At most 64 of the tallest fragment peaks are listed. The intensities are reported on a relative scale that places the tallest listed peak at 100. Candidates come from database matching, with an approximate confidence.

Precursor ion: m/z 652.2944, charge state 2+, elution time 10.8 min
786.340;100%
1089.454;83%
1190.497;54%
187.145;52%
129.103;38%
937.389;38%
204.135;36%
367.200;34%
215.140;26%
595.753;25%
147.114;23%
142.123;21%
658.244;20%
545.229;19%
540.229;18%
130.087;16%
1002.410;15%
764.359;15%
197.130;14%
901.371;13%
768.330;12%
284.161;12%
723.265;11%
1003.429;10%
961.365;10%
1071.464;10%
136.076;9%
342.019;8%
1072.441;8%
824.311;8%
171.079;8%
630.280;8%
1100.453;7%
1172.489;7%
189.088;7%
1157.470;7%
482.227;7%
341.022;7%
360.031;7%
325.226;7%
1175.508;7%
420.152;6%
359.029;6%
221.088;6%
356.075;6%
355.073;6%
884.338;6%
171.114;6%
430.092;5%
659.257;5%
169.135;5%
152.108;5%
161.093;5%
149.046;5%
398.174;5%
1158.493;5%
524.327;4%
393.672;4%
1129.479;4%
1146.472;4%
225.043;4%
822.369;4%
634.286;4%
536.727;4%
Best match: ITSTDPNADYGK with a sodium ion in place of a proton (+21.982 Da); the site is not settled - strong
Protein: Citrate synthase, mitochondrial (CIT1, P00890); Location: 238-249; Protein's organism: Saccharomyces cerevisiae
Fragment matches: 129.103: y1-H2O, 130.087: y1-NH3, 136.076: immonium Y, 147.114: y1, 161.093: int(TS-CO), 171.079: int(TS-H2O), 187.145: a2, 189.088: int(TS), 197.130: b2-H2O, 204.135: y2, 215.140: b2, 284.161: b3-H2O, 367.200: y3, 420.152: int(D[Cation:Na]PNA), 482.227: y4, 540.229: b5, 545.229: y10++, 595.753: y11++, 764.359: y7, 822.369: b8, 884.338: y8-NH3, 901.371: y8, 937.389: b9, 1002.410: y9, 1089.454: y10, 1100.453: b10, 1129.479: a11, 1157.470: b11, 1172.489: y11-H2O, 1190.497: y11

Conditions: The origin of the sample is Saccharomyces cerevisiae. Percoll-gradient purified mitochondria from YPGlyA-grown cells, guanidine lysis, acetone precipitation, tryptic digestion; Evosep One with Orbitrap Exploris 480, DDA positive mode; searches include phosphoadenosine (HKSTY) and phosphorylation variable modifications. Sample conditions: material: mitochondria; genotype: fmp40 deletion; method: Orbitrap Exploris 480, DDA positive mode. The peptides result from digestion with trypsin. The data were collected using HCD fragmentation.